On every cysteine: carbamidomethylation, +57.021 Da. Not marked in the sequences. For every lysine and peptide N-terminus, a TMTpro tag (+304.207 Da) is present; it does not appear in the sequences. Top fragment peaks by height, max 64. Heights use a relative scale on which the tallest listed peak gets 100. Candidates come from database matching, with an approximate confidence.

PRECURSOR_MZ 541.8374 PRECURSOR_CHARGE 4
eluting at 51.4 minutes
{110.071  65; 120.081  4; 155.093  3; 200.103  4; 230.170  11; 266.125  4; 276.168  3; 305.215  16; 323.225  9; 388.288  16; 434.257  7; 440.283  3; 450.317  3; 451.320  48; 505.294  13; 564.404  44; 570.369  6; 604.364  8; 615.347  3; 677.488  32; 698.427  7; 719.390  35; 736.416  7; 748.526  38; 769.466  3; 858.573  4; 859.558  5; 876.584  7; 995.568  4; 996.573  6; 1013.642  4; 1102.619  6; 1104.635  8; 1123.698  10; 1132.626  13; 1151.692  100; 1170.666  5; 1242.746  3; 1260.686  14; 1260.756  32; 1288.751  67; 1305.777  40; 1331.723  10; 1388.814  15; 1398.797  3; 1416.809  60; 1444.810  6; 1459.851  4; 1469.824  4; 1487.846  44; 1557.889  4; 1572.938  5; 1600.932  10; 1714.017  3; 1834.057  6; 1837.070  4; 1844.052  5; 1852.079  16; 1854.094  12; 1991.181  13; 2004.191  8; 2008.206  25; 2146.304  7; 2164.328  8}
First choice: EAVDKHQALLK (almost certain)
Modified residues: only the fixed ones
Calculated monoisotopic mass: 2163.3197 Da
Error: +0.4 ppm
Share of listed intensity explained: 72%
Bonds covered: 10 of 10
Protein: Palmitoyl thioesterase CPT1C (Cpt1c, F1LN46)
Position in protein: 631-641
Species: Rattus norvegicus
Neutral mass: 2163.320 Da
Fragment ions: Imm-H = 110.071; internal-QA = 200.103; internal-HQ = 266.125; whole tag = 305.215; b1 = 434.257; y1 = 451.320; b2 = 505.294; y2 = 564.404; internal-KH = 570.369; b3 = 604.364; y3 = 677.488; internal-KHQ = 698.427; b4 = 719.390; y4 = 748.526; internal-KHQA = 769.466; y5-NH3 = 859.558; y5 = 876.584; y6 = 1013.642; a5 = 1123.698; b5 = 1151.692; a6 = 1260.756; b6 = 1288.751; a7 = 1388.814; b7-H2O = 1398.797; b7 = 1416.809; a8 = 1459.851; b8-H2O = 1469.824; b8 = 1487.846; a9 = 1572.938; b9 = 1600.932; b10 = 1714.017; prec = 2164.328

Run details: Origin (species): Rattus norvegicus. The sample: material: hippocampus; time: young adult (8 weeks old at start); tmt mix: ethanol gavage and water gavage rats; fraction: 7. The peptides come from proteins digested with trypsin. Recorded on Q Exactive HF.